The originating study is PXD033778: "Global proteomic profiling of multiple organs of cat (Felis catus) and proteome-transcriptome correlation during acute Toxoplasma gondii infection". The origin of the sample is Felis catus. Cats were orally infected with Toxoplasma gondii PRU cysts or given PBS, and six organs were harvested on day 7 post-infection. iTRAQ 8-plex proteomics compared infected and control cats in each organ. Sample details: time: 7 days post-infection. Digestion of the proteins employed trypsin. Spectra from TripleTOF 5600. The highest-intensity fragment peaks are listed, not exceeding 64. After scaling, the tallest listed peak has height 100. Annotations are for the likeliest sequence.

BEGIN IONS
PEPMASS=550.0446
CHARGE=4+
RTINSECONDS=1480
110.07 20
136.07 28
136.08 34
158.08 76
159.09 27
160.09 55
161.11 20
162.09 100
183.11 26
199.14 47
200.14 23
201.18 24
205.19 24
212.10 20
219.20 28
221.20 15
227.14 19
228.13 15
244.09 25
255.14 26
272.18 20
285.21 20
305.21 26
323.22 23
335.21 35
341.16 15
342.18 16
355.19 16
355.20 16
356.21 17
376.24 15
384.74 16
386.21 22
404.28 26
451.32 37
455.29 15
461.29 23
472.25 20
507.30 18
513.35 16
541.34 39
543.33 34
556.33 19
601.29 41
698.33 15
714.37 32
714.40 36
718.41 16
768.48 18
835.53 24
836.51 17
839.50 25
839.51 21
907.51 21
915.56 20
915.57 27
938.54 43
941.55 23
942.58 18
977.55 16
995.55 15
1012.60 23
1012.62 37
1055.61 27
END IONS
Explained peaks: 472.25 -> y4 | 601.29 -> y5 +E | 714.37 -> y6 +L | 404.28 -> b1 +(+304.21)-V | 541.34 -> b2 +H | 335.21 -> b3^2 +Q | 768.48 -> b4 +V | 384.74 -> b4^2 | 839.50 -> b5 +A | 995.55 -> b7-18 | 513.35 -> a2 | 110.07 -> Imm-H
Proposed sequence: (+304.21)-VHQVASSQDQVLEAEPR 99%
Modified residues: an iTRAQ 8-plex tag on the N-terminus
Precursor error: +2.3 ppm
Matched intensity: 18%
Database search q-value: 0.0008
From protein: eEF1A lysine and N-terminal methyltransferase (METTL13, A0ABI7WD56)
Protein positions: 183-199
Neutral mass: 2196.149 Da